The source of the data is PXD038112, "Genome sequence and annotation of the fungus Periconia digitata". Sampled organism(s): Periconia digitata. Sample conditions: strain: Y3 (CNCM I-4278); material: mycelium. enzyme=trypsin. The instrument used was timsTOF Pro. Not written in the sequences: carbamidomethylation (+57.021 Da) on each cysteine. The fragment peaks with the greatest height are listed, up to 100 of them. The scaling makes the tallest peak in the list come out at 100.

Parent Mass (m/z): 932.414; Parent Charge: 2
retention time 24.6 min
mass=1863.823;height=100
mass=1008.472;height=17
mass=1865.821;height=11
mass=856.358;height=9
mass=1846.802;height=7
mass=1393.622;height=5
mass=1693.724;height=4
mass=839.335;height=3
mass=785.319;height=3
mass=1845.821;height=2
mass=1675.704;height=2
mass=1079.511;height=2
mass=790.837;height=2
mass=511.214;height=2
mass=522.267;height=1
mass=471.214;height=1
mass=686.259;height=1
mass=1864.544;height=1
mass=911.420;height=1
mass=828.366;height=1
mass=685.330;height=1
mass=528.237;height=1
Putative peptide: VANGEGPCAPPEYAEFR, probability 0.99
Calculated monoisotopic mass: 1862.8257 Da
Intensity explained: 86%
Protein: Protein phosphatase 2C homolog 2 (PDIGIT_LOCUS11395, A0A9W4XNR0)
Organism: Periconia digitata
Order not fixed by the main ion series: V1-A2, N3-E5, P7-C8, P11-E12, A14-R17
Assignments: b5 = 471.214, b6-NH3 = 511.214, y4 = 522.267, b6 = 528.237, y5 = 685.330, b8 = 785.319, a9 = 828.366, b9-NH3 = 839.335, b9 = 856.358, y7 = 911.420, y8 = 1008.472, y9 = 1079.511, y12 = 1393.622, y15-H2O = 1675.704, y15 = 1693.724, precursor = 1863.823